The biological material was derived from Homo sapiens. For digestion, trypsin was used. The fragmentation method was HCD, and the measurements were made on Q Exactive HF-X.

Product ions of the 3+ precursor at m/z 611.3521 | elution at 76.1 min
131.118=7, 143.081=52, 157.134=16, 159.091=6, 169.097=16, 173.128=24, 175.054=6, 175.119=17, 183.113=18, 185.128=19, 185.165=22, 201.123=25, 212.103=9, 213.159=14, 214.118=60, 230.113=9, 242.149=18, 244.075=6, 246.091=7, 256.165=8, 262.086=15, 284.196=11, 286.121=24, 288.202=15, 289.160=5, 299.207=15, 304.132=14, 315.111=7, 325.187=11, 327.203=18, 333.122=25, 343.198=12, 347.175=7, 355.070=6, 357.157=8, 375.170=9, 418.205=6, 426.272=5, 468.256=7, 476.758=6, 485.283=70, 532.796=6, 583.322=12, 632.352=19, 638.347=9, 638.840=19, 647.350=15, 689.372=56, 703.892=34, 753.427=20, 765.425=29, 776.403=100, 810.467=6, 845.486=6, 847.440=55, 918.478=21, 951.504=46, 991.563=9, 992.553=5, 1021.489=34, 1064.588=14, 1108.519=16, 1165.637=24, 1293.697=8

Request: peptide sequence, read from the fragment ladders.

A neutral mass of 1831.034 Da follows from the precursor at m/z 611.3521 with charge 3+.

y series, C-terminal end first, starting from the mass of water plus a proton (19.018):
y1 175.119: +156.101 = R
y2 288.202: +113.083 = L/I
y? 765.425: +477.223 = unidentified residues
y? 951.504: +186.079 = W
y? 1064.588: +113.084 = L/I
y? 1165.637: +101.049 = T
y? 1293.697: +128.060 = Q
Subtract the last y ion from the whole peptide (MH+): 538.34 = unidentified residues

The b ladder begins at 1.007 (a proton) and is read from the N-terminus:
b2 143.081: +142.074 = possibly A + A
b3 214.118: +71.037 = A
b4 327.203: +113.085 = L/I
b5 426.272: +99.069 = V

Across the two ladders, b 426.272 to the complement of y 1293.697: 113.08 = L/I

Combined: [142.074 Da]ALVLQTLW[477.223 Da]LR. These steps give only the mass of each gap. L stands for leucine or isoleucine, which have the same mass.

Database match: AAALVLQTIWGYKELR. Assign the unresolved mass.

Gap 142.074 -> AA (142.074)
Gap 477.223 -> GYKE (477.222)
The whole peptide comes to 1831.036 Da, against 1831.034 measured.

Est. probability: 0.99
Annotation:
| m/z | ion |
|---|---|
| 214.118 | b3 |
| 143.081 | b2 |
| 951.504 | y7 |
| 703.892 | y11^2 |
| 765.425 | y6 |
| 1165.637 | y9 |
| 753.427 | y12^2 |
| 638.840 | y10-NH3^2 |
| 327.203 | b4 |
| 175.119 | y1 |
| 299.207 | a4 |
| 647.350 | y10^2 |
| 288.202 | y2 |
| 1064.588 | y8 |
| 583.322 | y9^2 |
| 343.198 | internal-LQT |
| 325.187 | internal-LQT-H2O |
| 284.196 | internal-ALV |
| 638.347 | y10-H2O^2 |
| 256.165 | internal-AAL |
| 1293.697 | y10 |
| 159.091 | imm(W) |
| 845.486 | y14^2 |
| 532.796 | y8^2 |
| 426.272 | b5 |